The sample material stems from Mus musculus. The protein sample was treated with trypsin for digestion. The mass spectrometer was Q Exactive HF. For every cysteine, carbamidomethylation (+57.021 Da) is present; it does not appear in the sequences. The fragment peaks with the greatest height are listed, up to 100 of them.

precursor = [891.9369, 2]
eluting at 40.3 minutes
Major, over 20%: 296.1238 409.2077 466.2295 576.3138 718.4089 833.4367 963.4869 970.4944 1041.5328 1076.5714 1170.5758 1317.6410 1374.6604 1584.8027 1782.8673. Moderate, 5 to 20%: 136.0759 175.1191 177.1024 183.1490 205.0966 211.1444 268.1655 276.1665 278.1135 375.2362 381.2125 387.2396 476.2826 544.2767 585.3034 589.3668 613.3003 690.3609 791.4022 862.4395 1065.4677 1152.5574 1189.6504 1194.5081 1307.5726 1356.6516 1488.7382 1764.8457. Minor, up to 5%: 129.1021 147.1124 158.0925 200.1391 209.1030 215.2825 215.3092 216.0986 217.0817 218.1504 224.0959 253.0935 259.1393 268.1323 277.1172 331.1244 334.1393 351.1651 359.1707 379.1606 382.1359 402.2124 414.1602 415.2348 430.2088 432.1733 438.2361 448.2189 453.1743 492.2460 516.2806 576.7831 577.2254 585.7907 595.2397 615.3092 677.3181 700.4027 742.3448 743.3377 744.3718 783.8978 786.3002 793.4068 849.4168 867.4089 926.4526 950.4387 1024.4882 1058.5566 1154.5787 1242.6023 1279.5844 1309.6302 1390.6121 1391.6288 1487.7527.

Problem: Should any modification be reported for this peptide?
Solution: Yes, modified as follows: cyclisation to pyroglutamate on the N-terminus.

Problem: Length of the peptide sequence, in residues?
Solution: Length: 16 residues.

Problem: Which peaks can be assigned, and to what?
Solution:
175.1191,y(1)
276.1665,y(2)
375.2362,y(3)
476.2826,y(4)
589.3668,y(5)
718.4089,y(6)
833.4367,y(7)
970.4944,y(8)
1041.5328,y(9)
1170.5758,y(10)
585.7907,y(10)++
1317.6410,y(11)
1374.6604,y(12)
1487.7527,y(13)
744.3718,y(13)++
1584.8027,y(14)
296.1238,b(3)
409.2077,b(4)
466.2295,b(5)
613.3003,b(6)
742.3448,b(7)
950.4387,b(9)
1065.4677,b(10)
1194.5081,b(11)
158.0925,y(1)-NH3
259.1393,y(2)-NH3
700.4027,y(6)-H2O
1152.5574,y(10)-H2O
576.7831,y(10)-H2O++
1356.6516,y(12)-H2O
783.8978,y(14)-H2O++
278.1135,b(3)-H2O
448.2189,b(5)-H2O
268.1323,a(3)
381.2125,a(4)
438.2361,a(5)
585.3034,a(6)
1782.8673,p
177.1024,GF-CO internal
183.1490,PL-CO internal
205.0966,GF internal
209.1030,AH internal
211.1444,PL internal
253.0935,HD internal
268.1655,PLG internal
277.1172,FE internal
334.1393,GFE internal
382.1359,HDE internal
415.2348,PLGF internal
453.1743,EAHD internal
544.2767,PLGFE internal
615.3092,PLGFEA internal

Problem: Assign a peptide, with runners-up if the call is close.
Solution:
#1 [-17.0265]-QSPLGFEAHDEITVTR (0.99)

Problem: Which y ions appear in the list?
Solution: y1, y2, y3, y4, y5, y6, y7, y8, y9, y10, y11, y12, y13 and y14.

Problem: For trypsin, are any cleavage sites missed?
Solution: No.

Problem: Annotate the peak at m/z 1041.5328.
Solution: Identity of m/z 1041.5328: y(9) - the last 9 residues (AHDEITVTR), charge 1+.

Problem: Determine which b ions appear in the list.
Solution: b3, b4, b5, b6, b7, b9, b10 and b11.